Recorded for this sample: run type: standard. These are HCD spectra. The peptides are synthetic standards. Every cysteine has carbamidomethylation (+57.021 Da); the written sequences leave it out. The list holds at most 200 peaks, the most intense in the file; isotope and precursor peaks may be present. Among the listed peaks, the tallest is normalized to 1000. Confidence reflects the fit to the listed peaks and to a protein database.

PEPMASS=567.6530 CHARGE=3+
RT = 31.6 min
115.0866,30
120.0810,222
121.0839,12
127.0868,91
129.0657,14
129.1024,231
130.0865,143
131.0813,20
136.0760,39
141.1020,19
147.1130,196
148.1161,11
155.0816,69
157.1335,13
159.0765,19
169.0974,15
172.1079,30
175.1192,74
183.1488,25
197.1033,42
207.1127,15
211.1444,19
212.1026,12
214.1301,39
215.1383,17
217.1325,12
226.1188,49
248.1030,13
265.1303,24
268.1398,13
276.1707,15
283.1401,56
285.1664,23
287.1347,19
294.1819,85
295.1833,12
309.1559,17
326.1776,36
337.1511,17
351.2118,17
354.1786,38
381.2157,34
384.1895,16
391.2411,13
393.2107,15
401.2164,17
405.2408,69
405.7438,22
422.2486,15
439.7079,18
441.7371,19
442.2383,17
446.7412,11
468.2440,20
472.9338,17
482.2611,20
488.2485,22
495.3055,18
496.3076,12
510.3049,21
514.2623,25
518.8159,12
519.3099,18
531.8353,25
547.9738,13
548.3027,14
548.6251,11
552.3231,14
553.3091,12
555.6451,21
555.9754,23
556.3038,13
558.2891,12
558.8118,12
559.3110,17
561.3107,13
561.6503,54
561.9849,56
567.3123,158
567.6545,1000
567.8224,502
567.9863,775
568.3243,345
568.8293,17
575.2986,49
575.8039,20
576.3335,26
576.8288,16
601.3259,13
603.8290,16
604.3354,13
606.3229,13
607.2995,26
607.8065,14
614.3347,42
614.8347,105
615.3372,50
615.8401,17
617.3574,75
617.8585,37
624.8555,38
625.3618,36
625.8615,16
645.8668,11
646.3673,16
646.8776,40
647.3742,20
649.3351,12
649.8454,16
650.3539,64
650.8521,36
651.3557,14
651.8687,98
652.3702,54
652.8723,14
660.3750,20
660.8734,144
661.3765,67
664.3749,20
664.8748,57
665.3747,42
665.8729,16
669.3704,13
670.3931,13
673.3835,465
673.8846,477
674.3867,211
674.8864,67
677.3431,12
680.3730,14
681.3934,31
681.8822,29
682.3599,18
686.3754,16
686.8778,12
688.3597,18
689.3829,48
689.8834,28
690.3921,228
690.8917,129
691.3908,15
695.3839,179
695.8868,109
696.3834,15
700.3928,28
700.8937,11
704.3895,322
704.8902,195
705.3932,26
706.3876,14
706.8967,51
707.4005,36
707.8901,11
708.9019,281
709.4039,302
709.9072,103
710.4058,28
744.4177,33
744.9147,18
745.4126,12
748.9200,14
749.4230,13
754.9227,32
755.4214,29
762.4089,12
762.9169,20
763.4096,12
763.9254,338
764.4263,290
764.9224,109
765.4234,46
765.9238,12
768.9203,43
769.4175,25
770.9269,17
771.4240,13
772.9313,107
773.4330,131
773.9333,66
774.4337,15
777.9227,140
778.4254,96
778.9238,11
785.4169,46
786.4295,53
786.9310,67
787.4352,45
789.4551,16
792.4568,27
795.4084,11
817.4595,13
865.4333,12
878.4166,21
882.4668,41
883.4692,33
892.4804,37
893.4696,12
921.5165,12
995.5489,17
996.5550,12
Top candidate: GRAPLGTRPLDVSSFK
Confidence in the match: 0.99
Other contenders: nothing close
PTMs: none
Error: +0.1 ppm
Matched intensity: 49%
Observed mass: 1699.937 Da
Explained peaks:
567.65,precursor³⁺
567.99,precursor³⁺ 13C
568.32,precursor³⁺ 13C2
704.39,b14²⁺
709.40,y13²⁺ 13C
708.90,y13²⁺
129.10,y1-H2O
120.08,F immonium
147.11,y1
704.89,b14²⁺ 13C
695.38,b14-H2O²⁺
660.87,b13²⁺
130.09,y1-NH3
777.92,b15²⁺
695.89,b14-H2O²⁺ 13C
709.91,y13²⁺ 13C2
651.87,b13-H2O²⁺
778.43,b15²⁺ 13C
294.18,y2
617.36,b12²⁺
405.24,b8²⁺
661.38,b13²⁺ 13C
561.98,precursor-H2O³⁺ 13C
561.65,precursor-H2O³⁺
652.37,b13-H2O²⁺ 13C
768.92,b15-H2O²⁺
197.10,b2-NH3
214.13,b2
892.48,y8
617.86,b12²⁺ 13C
381.22,y3
744.42,y14²⁺
710.41,y13²⁺ 13C3
792.46,b8-NH3
705.39,b14²⁺ 13C2
769.42,b15-H2O²⁺ 13C
285.17,b3
405.74,b8²⁺ 13C
510.30,b10²⁺
468.24,y4
660.38,y12²⁺
744.91,y14²⁺ 13C
495.31,b5
559.31,b11-NH3²⁺
472.93,y13³⁺
603.83,y11²⁺
276.17,y2-H2O
696.38,b14-H2O²⁺ 13C2
552.32,b6
652.87,b13-H2O²⁺ 13C2
604.34,y11²⁺ 13C
268.14,b3-NH3
558.81,b11-H2O²⁺
745.41,y14²⁺ 13C2
295.18,y2 13C
121.08,F immonium 13C
496.31,b5 13C
446.74,y8²⁺
148.12,y1 13C
778.92,b15²⁺ 13C2